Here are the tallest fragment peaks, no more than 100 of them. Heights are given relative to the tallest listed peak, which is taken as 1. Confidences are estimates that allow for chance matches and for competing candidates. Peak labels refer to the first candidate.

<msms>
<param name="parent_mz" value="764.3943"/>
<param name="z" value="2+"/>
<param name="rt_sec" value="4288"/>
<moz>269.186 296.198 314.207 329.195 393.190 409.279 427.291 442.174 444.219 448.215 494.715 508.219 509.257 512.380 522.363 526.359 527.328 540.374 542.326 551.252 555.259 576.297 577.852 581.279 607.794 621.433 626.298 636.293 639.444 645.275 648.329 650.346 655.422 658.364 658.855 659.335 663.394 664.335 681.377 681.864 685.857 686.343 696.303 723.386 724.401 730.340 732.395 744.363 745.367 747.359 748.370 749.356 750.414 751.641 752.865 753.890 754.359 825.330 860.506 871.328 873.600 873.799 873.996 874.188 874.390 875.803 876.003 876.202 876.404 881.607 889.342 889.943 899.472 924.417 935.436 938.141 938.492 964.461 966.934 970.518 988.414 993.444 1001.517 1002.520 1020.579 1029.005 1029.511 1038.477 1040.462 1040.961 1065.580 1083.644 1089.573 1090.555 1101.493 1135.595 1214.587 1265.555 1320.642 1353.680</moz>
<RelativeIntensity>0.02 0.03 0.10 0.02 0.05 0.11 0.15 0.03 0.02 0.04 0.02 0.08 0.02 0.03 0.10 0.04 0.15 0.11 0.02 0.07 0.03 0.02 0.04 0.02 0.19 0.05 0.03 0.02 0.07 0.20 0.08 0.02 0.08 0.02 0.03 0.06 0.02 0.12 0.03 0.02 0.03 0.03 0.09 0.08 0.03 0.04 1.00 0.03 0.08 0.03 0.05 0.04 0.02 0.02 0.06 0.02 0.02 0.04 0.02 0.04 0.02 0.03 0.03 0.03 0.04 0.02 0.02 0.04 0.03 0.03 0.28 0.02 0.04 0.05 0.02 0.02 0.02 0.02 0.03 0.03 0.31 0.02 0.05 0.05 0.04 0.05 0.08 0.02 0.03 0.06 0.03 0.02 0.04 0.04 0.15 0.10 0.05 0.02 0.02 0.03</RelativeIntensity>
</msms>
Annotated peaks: 393.190 is y3 | 508.219 is y4 | 645.275 is y5 | 889.342 is y7 | 988.414 is y8 | 494.715 is y8²⁺ | 1101.493 is y9 | 551.252 is y9²⁺ | 1214.587 is y10 | 607.794 is y10²⁺ | 664.335 is y11²⁺ | 314.207 is b3 | 427.291 is b4 | 540.374 is b5 | 639.444 is b6 | 1020.579 is b9 | 1135.595 is b10 | 1353.680 is b12 | 329.195 is y3-CH4SO | 444.219 is y4-CH4SO | 581.279 is y5-CH4SO | 696.303 is y6-CH4SO | 871.328 is y7-H2O | 924.417 is y8-CH4SO | 296.198 is b3-H2O | 409.279 is b4-H2O | 522.363 is b5-H2O | 621.433 is b6-H2O | 512.380 is a5 | 732.395 is prec-CH4SO²⁺
Best candidate: SLILLVEDHDM(ox)AR [0.99]
PTMs: oxidation on M11; Monoisotopic mass: 1526.7763 Da; Error: -1.5 ppm; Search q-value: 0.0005; Precursor neutral mass: 1526.774 Da; Residues the ladder does not order: S1-L2, E7-D8, M11-A12

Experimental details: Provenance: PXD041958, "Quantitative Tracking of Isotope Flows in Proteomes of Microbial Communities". Sample details: organism: acid mine drainage microbial community; material: biofilm; time: time point 0; setting: laboratory bioreactor, 40 °C, aerobic. Digested with trypsin. The fragmentation method was CID, and the measurements were made on LTQ Orbitrap Velos.